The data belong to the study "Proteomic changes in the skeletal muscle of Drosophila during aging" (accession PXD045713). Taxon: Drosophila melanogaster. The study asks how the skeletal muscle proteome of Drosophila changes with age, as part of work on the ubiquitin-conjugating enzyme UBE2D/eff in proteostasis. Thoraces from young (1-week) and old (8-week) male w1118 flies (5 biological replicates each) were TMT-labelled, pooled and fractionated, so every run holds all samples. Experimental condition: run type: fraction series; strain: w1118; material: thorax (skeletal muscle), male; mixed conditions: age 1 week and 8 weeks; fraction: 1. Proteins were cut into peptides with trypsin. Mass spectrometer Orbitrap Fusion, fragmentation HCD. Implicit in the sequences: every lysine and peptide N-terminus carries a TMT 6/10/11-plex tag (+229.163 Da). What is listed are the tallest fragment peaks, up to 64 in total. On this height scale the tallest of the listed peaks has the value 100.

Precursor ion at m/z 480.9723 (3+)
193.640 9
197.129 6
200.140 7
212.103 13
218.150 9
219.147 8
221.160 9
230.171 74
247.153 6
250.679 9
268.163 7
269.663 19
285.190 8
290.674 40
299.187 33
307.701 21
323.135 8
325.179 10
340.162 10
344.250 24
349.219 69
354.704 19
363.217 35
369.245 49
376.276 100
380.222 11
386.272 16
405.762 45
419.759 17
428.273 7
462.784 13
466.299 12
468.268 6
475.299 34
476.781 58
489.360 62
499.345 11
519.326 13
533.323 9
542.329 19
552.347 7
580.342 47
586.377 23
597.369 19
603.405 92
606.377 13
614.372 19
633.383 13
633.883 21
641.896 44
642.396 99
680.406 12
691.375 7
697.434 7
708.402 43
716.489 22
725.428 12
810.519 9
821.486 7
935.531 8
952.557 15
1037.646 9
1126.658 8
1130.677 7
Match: RPNQLNLK - very strong, 99%
Mods: only the fixed ones; Formula: C58[13C]8H115N17[15N]2O16; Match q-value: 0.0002; Measured neutral mass: 1439.895 Da; Stretches of unproven order: P2-N3
Peak labels: 193.640 (b1^2) | 212.103 (internal-PN) | 230.171 (cleaved tag) | 290.674 (b3-NH3^2) | 299.187 (b3^2) | 340.162 (internal-PNQ) | 354.704 (b4-NH3^2) | 363.217 (b4^2) | 376.276 (y1) | 386.272 (b1) | 419.759 (b5^2) | 466.299 (b2-NH3) | 468.268 (b6-NH3^2) | 475.299 (parent-NH3^3) | 476.781 (b6^2) | 489.360 (y2) | 533.323 (b7^2) | 580.342 (b3-NH3) | 586.377 (y3-NH3) | 597.369 (b3) | 603.405 (y3) | 697.434 (a4) | 708.402 (b4-NH3) | 716.489 (y4) | 725.428 (b4) | 821.486 (b5-NH3) | 935.531 (b6-NH3) | 952.557 (b6)